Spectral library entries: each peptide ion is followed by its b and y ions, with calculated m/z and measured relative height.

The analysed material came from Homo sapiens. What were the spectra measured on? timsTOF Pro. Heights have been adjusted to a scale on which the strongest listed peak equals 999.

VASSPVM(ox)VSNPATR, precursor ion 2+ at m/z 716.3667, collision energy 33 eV
258.145 999 b3
444.257 760 y4
541.298 504 b6
558.299 888 y5
645.331 768 y6
688.333 410 b7
744.400 230 y7
787.402 538 b8
874.434 324 b9
891.435 495 y8
988.477 990 b10
990.504 359 y9
1087.556 956 y10
1261.620 649 y12

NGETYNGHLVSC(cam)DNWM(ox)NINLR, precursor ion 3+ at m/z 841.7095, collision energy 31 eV
301.114 726 b3
402.162 571 b4
402.246 279 y3
481.747 396 y7²⁺
515.330 493 y4
538.769 208 y8²⁺
543.254 999 b10²⁺
586.770 357 b11²⁺
629.373 162 y5
676.298 915 y10²⁺
719.814 415 y11²⁺
724.299 720 b13²⁺
769.348 376 y12²⁺
776.408 305 y6
781.320 818 b14²⁺
873.349 279 b8
874.360 260 b15²⁺
947.878 357 b16²⁺
962.488 123 y7
979.952 597 y16²⁺
1004.899 487 b17²⁺
1061.483 590 y17²⁺
1085.501 123 b10
1112.007 525 y18²⁺
1191.557 266 y9

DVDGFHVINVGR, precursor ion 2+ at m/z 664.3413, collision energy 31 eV
232.140 361 y2
330.130 812 b3
387.151 582 b4
445.252 540 y4
534.219 280 b5
558.336 999 y5
657.404 986 y6
671.278 638 b6
770.347 472 b7
794.463 527 y7
883.431 302 b8
941.532 230 y8
997.474 38 b9
998.553 225 y9
1113.580 383 y10
1153.564 157 b11
1212.648 319 y11